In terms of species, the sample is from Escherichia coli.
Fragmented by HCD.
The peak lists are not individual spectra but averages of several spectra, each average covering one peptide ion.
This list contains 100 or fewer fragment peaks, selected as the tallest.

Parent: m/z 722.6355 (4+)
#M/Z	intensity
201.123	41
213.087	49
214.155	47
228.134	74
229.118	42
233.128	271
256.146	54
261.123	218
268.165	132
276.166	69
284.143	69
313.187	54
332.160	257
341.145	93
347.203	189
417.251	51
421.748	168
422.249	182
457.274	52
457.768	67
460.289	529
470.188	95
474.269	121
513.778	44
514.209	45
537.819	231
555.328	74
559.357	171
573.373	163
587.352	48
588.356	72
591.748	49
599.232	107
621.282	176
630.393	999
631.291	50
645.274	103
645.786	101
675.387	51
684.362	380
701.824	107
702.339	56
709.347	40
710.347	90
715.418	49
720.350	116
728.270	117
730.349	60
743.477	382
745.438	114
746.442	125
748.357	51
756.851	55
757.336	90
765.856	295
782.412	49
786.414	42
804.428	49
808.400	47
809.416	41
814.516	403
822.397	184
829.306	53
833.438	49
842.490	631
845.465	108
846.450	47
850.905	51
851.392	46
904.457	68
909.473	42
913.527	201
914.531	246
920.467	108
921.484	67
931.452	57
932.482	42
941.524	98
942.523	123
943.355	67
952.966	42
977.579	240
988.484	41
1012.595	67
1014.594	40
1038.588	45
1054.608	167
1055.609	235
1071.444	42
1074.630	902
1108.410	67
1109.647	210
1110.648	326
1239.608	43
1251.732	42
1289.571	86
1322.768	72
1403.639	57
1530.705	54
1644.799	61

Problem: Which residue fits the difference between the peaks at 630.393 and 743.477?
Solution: A gap of 113.084 fits leucine or isoleucine (L/I), residue mass 113.084.

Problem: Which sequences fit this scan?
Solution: GIPDQEEETNKFAIQIPYALGIIATR
Probability: 0.99

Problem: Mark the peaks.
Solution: [(276.166, "y_2"), (347.203, "y_3"), (460.289, "y_4"), (573.373, "y_5"), (630.393, "y_6"), (743.477, "y_7"), (814.516, "y_8"), (977.579, "y_9"), (1074.630, "y_10"), (537.819, "y_10 2+"), (268.165, "b_3"), (621.282, "b_11 2+"), (850.905, "b_15 2+"), (313.187, "internal AIQ"), (332.160, "internal PYA"), (341.145, "internal PDQ"), (470.188, "internal PDQE"), (599.232, "internal PDQEE"), (728.270, "internal PDQEEE"), (851.392, "b_15 2+ 13C")]